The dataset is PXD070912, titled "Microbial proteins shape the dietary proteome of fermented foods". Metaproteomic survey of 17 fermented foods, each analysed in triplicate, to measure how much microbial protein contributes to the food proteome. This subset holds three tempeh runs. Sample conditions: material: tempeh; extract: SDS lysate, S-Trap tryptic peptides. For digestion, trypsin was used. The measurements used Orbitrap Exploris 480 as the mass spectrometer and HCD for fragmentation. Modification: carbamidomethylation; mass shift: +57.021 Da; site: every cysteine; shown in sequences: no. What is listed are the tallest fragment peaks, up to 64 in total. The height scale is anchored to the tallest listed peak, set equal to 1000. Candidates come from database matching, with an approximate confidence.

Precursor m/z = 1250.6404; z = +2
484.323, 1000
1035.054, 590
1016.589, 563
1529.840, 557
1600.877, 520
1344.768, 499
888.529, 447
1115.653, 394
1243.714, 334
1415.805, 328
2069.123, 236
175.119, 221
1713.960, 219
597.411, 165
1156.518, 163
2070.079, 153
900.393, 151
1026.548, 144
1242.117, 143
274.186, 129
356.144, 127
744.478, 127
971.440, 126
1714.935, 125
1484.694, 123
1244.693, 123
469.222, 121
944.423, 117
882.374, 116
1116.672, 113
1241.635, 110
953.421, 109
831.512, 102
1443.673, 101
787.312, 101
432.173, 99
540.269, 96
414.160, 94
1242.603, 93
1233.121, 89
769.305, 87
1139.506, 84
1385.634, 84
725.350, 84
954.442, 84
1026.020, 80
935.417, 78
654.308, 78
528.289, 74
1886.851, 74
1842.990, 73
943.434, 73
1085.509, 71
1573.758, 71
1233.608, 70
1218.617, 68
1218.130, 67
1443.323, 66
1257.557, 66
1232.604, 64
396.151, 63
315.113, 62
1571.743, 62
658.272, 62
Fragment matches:
y1 175.12
y2 274.19
int. PEE 356.14
b5-H2O 414.16
b5 432.17
y4 484.32
int. PEELA 540.27
y5 597.41
int. PEELAN 654.31
b7 658.27
y6 744.48
b8-H2O 769.31
b8 787.31
y7 831.51
b9-H2O 882.37
y8 888.53
b9 900.39
a10 943.43
b10-H2O 953.42
b10 971.44
y9 1016.59
y19-NH3²⁺ 1026.55
y19²⁺ 1035.05
y10 1115.65
b12-NH3 1139.51
b12 1156.52
precursor-H2O²⁺ 1241.64
precursor-NH3²⁺ 1242.12
y11 1243.71
b13 1257.56
y12 1344.77
b14 1385.63
y13 1415.81
b15 1484.69
y14 1529.84
y15 1600.88
y16 1713.96
y17 1842.99
b19-NH3 1886.85
y19 2069.12
Match: AGDSTPEELANATQVQGSFLPIVR
Match confidence: 0.99
PTMs: none | Molecular formula: C108H174N30O38 | Theoretical neutral mass: 2499.2605 Da | Precursor error: +2.3 ppm | Explained intensity: 81% | Bonds covered: 17 of 23 | Neutral mass: 2499.266 Da | Residues whose order the peaks leave open: A1-T5, P6-E7, P21-I22